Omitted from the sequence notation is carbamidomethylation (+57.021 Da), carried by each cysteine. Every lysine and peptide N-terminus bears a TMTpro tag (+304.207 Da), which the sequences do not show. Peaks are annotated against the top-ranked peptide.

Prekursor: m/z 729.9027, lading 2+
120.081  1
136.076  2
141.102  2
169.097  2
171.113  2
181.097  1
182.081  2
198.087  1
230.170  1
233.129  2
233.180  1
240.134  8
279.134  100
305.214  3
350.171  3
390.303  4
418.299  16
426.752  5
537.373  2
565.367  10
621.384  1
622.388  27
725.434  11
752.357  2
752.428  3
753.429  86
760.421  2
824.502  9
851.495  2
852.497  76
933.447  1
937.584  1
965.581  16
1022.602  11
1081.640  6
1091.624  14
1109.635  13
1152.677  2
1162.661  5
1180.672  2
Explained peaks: 182.081 y1 +Y, 279.134 y2 +P, 350.171 y3 +A, 418.299 b1 +L, 565.367 b2 +F, 622.388 b3 +G, 753.429 b4 +M, 852.497 b5 +V, 965.581 b6 +L, 1022.602 b7 +G, 1109.635 b8 +S, 1180.672 b9 +A, 1091.624 b8-H2O, 1162.661 b9-H2O, 390.303 a1, 537.373 a2, 725.434 a4, 824.502 a5, 937.584 a6, 1081.640 a8, 1152.677 a9, 141.102 int(AP-CO), 169.097 int(AP), 171.113 int(LG), 120.081 immonium F, 136.076 immonium Y, 305.214 whole tag
Proposed sequence: LFGMVLGSAPY 99%
Mods: only the fixed ones; Molecular formula: C63[13C]7H108N12[15N]2O17S; Theoretical neutral mass: 1457.7913 Da; Error: -0.3 ppm; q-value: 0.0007; Organism: Rattus norvegicus; Neutral mass: 1457.791 Da; Specificity: one end was not made by the enzyme; Residues the ladder does not order: none

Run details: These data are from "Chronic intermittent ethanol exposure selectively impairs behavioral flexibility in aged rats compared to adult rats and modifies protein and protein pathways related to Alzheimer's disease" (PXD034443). Sample species: Rattus norvegicus. Sample conditions: material: hippocampus; time: aged (70 weeks old at start); tmt mix: ethanol gavage and water gavage rats; fraction: 2. Enzyme used for proteolysis: trypsin. Analysis was carried out on Q Exactive HF.